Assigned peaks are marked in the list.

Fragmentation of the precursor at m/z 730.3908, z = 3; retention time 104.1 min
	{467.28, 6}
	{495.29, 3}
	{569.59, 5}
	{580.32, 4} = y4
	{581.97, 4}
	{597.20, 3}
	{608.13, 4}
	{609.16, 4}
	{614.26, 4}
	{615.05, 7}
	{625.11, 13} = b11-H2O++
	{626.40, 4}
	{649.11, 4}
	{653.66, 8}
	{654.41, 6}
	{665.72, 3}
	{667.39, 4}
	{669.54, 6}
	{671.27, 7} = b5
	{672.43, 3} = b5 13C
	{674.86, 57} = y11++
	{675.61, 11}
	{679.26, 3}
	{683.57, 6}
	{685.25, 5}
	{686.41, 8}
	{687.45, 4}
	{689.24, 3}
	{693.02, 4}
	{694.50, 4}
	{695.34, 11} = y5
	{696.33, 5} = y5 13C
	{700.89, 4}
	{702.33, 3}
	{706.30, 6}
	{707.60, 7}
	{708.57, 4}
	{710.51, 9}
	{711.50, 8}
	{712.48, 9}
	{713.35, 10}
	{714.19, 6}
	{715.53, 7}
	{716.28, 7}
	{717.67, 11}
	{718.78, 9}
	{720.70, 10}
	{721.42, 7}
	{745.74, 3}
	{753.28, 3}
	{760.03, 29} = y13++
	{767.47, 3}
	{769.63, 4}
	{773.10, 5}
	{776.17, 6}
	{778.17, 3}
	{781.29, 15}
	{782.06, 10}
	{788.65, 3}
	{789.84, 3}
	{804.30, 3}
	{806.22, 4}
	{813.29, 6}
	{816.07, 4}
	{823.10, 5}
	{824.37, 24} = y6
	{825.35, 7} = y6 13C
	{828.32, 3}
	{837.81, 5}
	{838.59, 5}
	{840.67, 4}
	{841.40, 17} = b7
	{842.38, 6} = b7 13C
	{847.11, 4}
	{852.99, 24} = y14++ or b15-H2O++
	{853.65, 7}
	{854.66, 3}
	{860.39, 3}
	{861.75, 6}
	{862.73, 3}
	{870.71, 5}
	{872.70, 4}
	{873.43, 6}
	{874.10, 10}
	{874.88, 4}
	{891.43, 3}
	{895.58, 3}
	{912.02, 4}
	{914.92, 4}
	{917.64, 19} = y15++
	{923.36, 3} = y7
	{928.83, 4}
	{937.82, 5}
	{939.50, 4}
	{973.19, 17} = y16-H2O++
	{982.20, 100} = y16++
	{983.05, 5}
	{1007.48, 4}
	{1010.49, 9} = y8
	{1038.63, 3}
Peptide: LIEEWAVPLKSVEDIYER [very strong]
Modified residues: none; Theoretical neutral mass: 2188.1416 Da; Precursor error: +4.1 ppm; Bond coverage: 9 of 17; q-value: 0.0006; Observed mass: 2188.151 Da; Residues the ladder does not order: E4-W5, A6-V7, P8-K10, I15-R18

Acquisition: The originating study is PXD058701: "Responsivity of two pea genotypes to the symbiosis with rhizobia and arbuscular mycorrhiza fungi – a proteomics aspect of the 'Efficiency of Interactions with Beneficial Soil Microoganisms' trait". Sample origin: Lathyrus oleraceus. Sample conditions: strain: k-3358 (low responsive); material: root; treatment: Rhizobium leguminosarum bv. viciae RCAM 1026 + arbuscular mycorrhizal fungi; time: 4 weeks growth; medium: non-sterile soil. Proteins were cut into peptides with trypsin. Instrument = LTQ Orbitrap; fragmentation = CID. Fragment m/z values are accurate only to about 0.5.